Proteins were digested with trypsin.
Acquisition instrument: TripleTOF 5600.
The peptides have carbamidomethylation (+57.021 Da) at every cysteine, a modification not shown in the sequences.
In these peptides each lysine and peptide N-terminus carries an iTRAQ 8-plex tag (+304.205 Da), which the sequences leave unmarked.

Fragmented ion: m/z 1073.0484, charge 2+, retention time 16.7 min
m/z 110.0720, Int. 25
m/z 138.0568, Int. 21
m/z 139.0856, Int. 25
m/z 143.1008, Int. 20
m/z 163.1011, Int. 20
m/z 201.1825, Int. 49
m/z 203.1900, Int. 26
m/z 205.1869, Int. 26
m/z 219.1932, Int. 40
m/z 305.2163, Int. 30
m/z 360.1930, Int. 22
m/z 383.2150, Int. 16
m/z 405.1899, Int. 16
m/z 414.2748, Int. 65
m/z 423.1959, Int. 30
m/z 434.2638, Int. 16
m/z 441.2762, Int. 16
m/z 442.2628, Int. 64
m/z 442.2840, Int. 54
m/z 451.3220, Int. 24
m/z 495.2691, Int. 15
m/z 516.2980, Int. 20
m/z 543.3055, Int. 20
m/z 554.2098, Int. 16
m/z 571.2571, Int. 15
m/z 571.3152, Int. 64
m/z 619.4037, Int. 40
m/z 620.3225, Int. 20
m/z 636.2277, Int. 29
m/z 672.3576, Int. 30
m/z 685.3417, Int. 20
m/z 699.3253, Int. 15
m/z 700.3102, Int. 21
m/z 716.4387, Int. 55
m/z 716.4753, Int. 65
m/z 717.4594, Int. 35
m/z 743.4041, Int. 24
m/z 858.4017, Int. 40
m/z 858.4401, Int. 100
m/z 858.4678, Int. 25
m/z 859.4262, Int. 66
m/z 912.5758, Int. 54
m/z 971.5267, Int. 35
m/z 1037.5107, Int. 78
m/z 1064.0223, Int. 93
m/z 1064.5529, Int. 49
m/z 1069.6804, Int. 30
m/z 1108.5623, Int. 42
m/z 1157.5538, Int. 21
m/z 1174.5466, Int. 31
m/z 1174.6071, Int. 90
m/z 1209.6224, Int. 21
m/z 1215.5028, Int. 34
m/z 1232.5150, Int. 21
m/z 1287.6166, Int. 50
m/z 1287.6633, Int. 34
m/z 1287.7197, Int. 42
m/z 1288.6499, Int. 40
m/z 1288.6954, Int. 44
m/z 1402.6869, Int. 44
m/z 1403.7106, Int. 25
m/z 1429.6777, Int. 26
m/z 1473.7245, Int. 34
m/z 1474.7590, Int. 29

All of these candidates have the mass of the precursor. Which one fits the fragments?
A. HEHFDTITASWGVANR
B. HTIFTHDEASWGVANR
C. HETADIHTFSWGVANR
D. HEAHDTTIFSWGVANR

The answer is C. Matched fragment ions of the b and y series: 4 for A, 3 for B, 14 for C and 5 for D.

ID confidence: near certain
Ion assignments: immonium H = 110.0720, y(3)+ = 360.1930, a(1)+ = 414.2748, b(1)+ = 442.2628, y(5)+ = 516.2980, b(2)+ = 571.3152, b(3)+ = 672.3576, y(6)-NH3+ = 685.3417, b(4)+ = 743.4041, b(5)+ = 858.4401, b(6)+ = 971.5267, y(9)+ = 1037.5107, p-H2O++ = 1064.0223, b(7)+ = 1108.5623, y(10)-NH3+ = 1157.5538, b(8)+ = 1209.6224, y(11)+ = 1287.6633, y(12)+ = 1402.6869, y(13)+ = 1473.7245